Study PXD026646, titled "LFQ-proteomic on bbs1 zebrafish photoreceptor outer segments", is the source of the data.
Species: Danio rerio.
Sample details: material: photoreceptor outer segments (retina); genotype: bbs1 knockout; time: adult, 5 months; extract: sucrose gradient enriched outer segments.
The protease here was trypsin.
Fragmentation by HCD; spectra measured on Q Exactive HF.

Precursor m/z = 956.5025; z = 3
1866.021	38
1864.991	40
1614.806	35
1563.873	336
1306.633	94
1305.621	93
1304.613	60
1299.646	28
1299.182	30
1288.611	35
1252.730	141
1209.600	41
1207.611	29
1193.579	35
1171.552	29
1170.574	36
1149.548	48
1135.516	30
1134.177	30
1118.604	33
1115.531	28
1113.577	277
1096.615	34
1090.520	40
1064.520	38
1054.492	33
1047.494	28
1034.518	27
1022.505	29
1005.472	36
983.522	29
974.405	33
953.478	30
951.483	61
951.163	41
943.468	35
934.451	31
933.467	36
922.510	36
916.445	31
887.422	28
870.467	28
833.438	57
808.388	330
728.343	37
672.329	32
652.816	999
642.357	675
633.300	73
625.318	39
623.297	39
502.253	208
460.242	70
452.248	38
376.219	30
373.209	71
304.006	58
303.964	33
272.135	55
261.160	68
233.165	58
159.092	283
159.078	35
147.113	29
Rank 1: RDFVDRVDSVDPVDGVILIDPEQLR (prob. 0.90)
Modified residues: none
Chemical formula: C125H203N35O42
Calculated mass: 2866.4825 Da
Share of listed intensity explained: 63%
From protein: S-arrestin (saga, Q6NUV2)
Neutral mass: 2866.486 Da
Fragment annotation: 272.14 [b2], 502.25 [b8(2+)], 633.30 [b5], 642.36 [y5], 652.82 [b11(2+)], 808.39 [b14(2+)], 870.47 [y7], 934.45 [b17-NH3(2+)], 1090.52 [b9], 1113.58 [b20(2+)], 1252.73 [y11], 1304.61 [b11], 1305.62 [b11 13C], 1306.63 [b11 13C2], 1563.87 [y14], 1864.99 [y17]